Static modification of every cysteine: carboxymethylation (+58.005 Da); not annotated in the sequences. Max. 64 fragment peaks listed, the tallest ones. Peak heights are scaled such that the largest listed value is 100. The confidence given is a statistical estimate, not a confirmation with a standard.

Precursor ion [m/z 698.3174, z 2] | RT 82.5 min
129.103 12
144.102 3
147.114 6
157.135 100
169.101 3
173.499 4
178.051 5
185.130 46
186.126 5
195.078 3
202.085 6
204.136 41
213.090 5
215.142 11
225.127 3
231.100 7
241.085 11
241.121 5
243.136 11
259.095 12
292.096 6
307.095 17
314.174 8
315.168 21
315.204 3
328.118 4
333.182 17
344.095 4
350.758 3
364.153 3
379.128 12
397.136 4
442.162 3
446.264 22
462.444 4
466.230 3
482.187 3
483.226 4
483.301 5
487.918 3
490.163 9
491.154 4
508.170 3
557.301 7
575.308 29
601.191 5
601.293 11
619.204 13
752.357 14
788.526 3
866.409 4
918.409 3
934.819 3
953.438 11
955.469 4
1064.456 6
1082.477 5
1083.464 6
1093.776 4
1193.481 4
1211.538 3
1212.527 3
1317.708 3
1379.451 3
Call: none found
Precursor neutral mass: 1394.620 Da

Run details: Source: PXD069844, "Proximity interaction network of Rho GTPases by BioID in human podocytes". The biological source of the sample is Homo sapiens. The sample: material: immortalized podocytes, streptavidin pulldown; treatment: BioID bait Cdc42; genotype: nucleotide-free mutant. Proteins were subjected to digestion with trypsin. These spectra were measured on Orbitrap Fusion.